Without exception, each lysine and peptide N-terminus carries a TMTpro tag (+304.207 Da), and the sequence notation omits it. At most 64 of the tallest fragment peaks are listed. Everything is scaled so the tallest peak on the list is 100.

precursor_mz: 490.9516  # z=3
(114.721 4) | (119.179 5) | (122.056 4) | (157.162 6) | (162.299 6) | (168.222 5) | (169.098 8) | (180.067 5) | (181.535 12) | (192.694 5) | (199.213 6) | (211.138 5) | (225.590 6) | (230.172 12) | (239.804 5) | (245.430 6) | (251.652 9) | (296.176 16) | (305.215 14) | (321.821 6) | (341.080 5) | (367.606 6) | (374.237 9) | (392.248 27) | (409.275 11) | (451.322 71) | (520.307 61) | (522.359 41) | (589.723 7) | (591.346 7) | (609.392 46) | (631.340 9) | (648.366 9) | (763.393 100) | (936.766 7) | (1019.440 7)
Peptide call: SQAGDVSAK [0.99]
Protein: Arf-GAP with SH3 domain, ANK repeat and PH domain-containing protein 1 (Asap1, Q9QWY8) | Taxon: Mus musculus | Observed mass: 1469.833 Da | Stretches of unproven order: none
Peak annotations:
(114.721 4) <?> | (119.179 5) <?> | (122.056 4) <?> | (157.162 6) <?> | (162.299 6) <?> | (168.222 5) <?> | (169.098 8) <?> | (180.067 5) <?> | (181.535 12) <?> | (192.694 5) <?> | (199.213 6) <?> | (211.138 5) <?> | (225.590 6) <?> | (230.172 12) <?> | (239.804 5) <?> | (245.430 6) <?> | (251.652 9) <?> | (296.176 16) <?> | (305.215 14) <whole tag> | (321.821 6) <?> | (341.080 5) <?> | (367.606 6) <?> | (374.237 9) <?> | (392.248 27) <b1> | (409.275 11) <?> | (451.322 71) <y1> | (520.307 61) <b2> | (522.359 41) <y2> | (589.723 7) <?> | (591.346 7) <b3> | (609.392 46) <y3> | (631.340 9) <b4-NH3> | (648.366 9) <b4> | (763.393 100) <b5> | (936.766 7) <?> | (1019.440 7) <?>

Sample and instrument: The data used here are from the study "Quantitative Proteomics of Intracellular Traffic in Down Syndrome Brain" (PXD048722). Sample origin: Mus musculus. Experimental condition: strain: Ts65Dn x B6C3F1 offspring; material: cerebral cortex synaptic fraction; extract: Triton-insoluble synaptic fraction. Peptides were produced with trypsin as the protease. The mass spectrometer used for acquisition was Orbitrap Fusion.